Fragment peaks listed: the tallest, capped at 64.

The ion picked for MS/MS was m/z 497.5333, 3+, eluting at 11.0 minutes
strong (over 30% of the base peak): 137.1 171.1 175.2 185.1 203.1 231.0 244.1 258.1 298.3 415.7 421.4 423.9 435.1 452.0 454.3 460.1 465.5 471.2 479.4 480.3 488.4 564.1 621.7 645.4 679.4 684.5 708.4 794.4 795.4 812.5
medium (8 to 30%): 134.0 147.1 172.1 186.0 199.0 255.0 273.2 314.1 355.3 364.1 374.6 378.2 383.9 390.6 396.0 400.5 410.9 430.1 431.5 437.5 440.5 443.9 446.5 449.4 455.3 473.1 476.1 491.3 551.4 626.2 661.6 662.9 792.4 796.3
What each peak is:
134.0	y1
364.1	y3
794.4	y7
812.5	b6
551.4	b4-NH3
471.2	b7++ or b3
679.4	y6 or b11++
Interpretation: (+57.02)-KREPEDEGEDDD
Reliability: moderate
Next best: K(+57.02)REPEDEGEDDD [very low]
Protein match: Acidic leucine-rich nuclear phosphoprotein 32 family member A (ANP32A, P39687); Location: 238-249; Organism: Homo sapiens; Observed mass: 1489.578 Da

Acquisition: Sample organism: Homo sapiens. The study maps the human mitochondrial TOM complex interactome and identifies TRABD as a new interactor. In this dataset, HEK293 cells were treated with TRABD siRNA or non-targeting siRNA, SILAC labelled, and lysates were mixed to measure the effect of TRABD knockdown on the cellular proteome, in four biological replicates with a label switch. Recorded for this sample: strain: HEK293 Flp-In T-REx; material: whole cell lysate; medium: SILAC DMEM high glucose with 10% dialyzed FBS; time: 72 h after siRNA transfection; silac mix: TRABD siRNA versus non-targeting siRNA. The protein sample was treated with trypsin for digestion. Acquired on Orbitrap Ascend with HCD. Fragments were measured at unit resolution, so match them within 0.5 m/z.